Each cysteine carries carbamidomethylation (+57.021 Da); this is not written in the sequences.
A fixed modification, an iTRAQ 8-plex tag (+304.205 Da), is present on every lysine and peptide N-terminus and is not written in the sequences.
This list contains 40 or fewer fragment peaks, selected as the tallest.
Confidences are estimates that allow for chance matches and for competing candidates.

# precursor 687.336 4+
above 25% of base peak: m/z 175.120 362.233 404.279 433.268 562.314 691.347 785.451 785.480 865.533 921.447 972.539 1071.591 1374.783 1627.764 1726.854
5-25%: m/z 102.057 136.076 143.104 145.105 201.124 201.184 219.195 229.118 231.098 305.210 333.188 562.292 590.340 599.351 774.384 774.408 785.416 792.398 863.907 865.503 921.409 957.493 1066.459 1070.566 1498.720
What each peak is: 136.076: Imm-Y, 175.120: y1, 305.210: cleaved tag, 362.233: b1, 433.268: b2, 562.314: b3, 691.347: b4, 774.384: b5-H2O, 792.398: b5, 863.907: y14²⁺, 921.447: b6, 1066.459: y8-NH3, 1498.720: y12, 1627.764: y13, 1726.854: y14
Best candidate: GAEETEVVESTQVYTEEETRR (prob. 0.99)
Modified residues: only the fixed ones; Chemical formula: C107[13C]7H184N31[15N]O46; Calculated mass: 2745.3248 Da; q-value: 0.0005; Taxon: Felis catus; Residues whose order the peaks leave open: S10-R20

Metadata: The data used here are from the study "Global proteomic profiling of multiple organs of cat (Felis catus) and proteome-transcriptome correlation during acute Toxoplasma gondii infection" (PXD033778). The sample analysed here came from Felis catus. Recorded for this sample: time: 7 days post-infection. The protein sample was treated with trypsin for digestion. These spectra were measured on TripleTOF 5600.